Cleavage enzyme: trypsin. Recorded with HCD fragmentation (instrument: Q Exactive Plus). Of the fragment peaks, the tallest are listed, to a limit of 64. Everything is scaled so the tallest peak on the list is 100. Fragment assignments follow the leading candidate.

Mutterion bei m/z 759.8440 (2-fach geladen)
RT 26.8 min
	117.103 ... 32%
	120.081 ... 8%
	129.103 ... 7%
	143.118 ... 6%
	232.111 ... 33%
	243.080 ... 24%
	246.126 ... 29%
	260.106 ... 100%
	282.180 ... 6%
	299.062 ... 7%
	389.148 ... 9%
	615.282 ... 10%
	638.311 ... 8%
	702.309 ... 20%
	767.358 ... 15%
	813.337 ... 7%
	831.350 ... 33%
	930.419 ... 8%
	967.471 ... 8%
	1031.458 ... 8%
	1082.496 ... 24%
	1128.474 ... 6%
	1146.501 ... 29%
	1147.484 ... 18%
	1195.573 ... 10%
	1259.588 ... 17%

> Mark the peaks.
615.282 → y5
702.309 → y6
831.350 → y7
930.419 → y8
1031.458 → y9
1146.501 → y10
1259.588 → y11
260.106 → b2
129.103 → y1-18
638.311 → y6-64
767.358 → y7-64
813.337 → y7-18
967.471 → y9-64
1082.496 → y10-64
1128.474 → y10-18
232.111 → a2
389.148 → internal C(cam)ID

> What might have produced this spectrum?
VC(cam)IDTVESGYM(ox)TK
Probability: 0.99